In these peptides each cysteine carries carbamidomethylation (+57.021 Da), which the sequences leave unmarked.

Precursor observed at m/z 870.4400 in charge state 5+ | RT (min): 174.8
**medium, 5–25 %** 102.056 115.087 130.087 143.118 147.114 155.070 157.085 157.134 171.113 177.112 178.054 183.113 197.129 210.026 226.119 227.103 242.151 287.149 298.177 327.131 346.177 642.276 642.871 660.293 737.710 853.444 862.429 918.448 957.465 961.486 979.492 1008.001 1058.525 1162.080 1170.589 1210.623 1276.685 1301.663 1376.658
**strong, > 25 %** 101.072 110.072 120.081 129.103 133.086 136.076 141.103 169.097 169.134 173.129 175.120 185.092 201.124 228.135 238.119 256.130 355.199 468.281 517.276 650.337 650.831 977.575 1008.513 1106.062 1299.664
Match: QDTVSEPVTPASLAALQSDVQPVGHDYVEEVRNDEGKVIR (0.60)
Peak assignments: a1 = 101.072; E immonium = 102.056; H immonium = 110.072; Y immonium = 136.076; y1 = 175.120; internal-PAS-H2O = 238.119; internal-PAS = 256.130; internal-PVT = 298.177; b3-H2O = 327.131; b6-H2O = 642.276; b6 = 660.293; y19³⁺ = 737.710; y14²⁺ = 853.444; b9 = 957.465; y16²⁺ = 979.492; y17²⁺ = 1008.001; y27³⁺ = 1008.513; y19²⁺ = 1106.062; y21-H2O²⁺ = 1210.623

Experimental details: The sample was prepared from Homo sapiens. Experimental condition: material: peripheral blood mononuclear cells; treatment: untreated control; extract: nuclear proteins; method: Q Exactive LC-MS/MS. The proteins underwent trypsin digestion. Fragment ions were generated by HCD.